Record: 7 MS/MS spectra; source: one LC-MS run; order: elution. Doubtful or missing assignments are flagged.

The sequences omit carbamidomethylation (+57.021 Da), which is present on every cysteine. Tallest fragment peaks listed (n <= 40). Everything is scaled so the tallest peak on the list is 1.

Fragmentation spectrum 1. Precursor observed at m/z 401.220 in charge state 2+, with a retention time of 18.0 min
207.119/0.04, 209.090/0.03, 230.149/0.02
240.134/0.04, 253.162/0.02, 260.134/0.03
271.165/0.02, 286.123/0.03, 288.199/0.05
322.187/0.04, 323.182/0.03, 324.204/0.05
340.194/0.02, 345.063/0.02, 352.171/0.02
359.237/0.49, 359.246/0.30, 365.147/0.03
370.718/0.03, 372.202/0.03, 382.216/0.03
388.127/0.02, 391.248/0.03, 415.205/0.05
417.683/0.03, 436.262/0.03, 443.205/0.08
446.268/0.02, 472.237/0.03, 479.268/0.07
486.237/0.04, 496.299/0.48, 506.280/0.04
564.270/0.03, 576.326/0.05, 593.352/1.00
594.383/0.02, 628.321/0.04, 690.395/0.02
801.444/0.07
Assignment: not identified

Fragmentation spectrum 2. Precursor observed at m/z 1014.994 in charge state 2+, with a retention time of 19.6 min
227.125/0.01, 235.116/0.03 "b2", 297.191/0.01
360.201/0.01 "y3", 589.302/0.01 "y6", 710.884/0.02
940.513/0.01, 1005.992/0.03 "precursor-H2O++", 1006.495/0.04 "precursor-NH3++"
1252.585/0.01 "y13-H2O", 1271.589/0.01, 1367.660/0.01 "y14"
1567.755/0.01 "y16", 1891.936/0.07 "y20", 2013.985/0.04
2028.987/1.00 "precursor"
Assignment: HPGAVAEPQGPAAQEASANAR (prob. 90%)

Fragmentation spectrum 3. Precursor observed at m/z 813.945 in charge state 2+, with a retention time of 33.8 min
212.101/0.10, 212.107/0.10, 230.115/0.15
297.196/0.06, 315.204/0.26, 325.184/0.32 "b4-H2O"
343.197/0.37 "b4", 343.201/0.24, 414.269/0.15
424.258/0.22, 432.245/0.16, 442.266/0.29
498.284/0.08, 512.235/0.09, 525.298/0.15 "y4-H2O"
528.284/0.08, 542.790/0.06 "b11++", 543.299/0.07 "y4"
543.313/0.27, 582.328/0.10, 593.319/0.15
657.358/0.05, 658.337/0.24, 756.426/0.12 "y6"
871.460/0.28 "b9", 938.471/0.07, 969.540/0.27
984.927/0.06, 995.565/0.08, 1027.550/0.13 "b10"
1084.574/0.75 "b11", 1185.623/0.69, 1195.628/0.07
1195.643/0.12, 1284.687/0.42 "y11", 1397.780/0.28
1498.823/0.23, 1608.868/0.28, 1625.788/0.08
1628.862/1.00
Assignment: AAISSWAALRGDRPR (prob. 75%); else AASISWAALRGDRPR (prob. 5%)

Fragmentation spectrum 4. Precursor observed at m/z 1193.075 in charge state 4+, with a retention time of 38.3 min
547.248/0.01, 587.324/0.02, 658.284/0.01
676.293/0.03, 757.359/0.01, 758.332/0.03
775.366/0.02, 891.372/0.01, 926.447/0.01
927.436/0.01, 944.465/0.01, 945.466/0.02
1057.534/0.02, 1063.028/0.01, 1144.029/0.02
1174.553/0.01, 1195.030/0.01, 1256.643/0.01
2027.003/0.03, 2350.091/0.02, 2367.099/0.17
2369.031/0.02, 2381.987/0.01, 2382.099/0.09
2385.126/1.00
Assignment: not identified

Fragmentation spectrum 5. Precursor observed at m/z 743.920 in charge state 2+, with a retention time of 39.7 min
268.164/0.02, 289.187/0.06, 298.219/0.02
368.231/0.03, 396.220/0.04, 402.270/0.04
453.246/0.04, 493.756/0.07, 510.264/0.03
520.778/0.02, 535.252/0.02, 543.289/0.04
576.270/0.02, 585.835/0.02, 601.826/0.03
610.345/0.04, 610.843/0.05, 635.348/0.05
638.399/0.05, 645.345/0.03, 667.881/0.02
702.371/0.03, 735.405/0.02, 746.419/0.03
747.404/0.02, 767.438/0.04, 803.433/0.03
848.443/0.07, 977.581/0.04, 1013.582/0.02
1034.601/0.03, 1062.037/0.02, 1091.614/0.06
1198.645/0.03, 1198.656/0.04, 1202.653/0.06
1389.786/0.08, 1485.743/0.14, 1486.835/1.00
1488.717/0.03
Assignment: not identified
Several fragments fit a peptide of similar m/z: KVNSAVFPGLQGGPLEHVIAAK (3+), giving y3 at 289.187 | y4 at 402.270 | y6 at 638.399 | b7 at 746.419 | y7 at 767.438 | y9 at 977.581 | b10 at 1013.582 | y10 at 1034.601 | y11 at 1091.614 | b12 at 1198.656 | y14 at 1389.786 | y15 at 1486.835

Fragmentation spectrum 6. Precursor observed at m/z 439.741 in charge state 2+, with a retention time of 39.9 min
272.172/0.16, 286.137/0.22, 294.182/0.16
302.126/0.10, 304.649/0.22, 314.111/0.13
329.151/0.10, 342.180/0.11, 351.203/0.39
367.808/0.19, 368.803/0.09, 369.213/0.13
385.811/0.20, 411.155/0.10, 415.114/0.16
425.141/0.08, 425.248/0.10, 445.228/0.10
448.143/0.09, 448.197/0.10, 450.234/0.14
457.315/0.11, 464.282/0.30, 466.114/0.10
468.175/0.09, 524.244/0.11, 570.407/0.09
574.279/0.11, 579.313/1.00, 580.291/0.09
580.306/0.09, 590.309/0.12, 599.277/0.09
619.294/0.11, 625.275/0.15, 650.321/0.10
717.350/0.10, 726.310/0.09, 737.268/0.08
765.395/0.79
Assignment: no reliable match

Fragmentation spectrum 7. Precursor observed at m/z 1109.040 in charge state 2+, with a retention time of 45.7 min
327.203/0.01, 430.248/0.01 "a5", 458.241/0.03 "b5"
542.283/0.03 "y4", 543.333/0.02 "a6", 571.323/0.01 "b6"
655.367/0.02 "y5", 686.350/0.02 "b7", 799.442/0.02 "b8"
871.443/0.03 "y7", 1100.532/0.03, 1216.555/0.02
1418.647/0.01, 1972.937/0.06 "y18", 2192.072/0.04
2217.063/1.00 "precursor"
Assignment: MLGGVLDLSDMDVSEIMVHR (prob. 90%)

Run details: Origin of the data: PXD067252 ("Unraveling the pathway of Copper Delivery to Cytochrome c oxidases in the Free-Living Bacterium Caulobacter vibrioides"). Taxonomy: Caulobacter vibrioides NA1000. The study examines how Caulobacter vibrioides delivers copper to its aa3-type and cbb3-type cytochrome c oxidases, including the roles of the FixI ATPase, the PccA chaperone, CtaG and the outer membrane receptor TccA. Label-free proteomics compared whole-cell proteomes of wild type and Cu-trafficking or oxidase mutants, and of cells grown aerobically or microaerobically in PYE medium. The sample: strain: NA1000; material: whole cells. Enzyme: trypsin. Acquired on timsTOF Pro.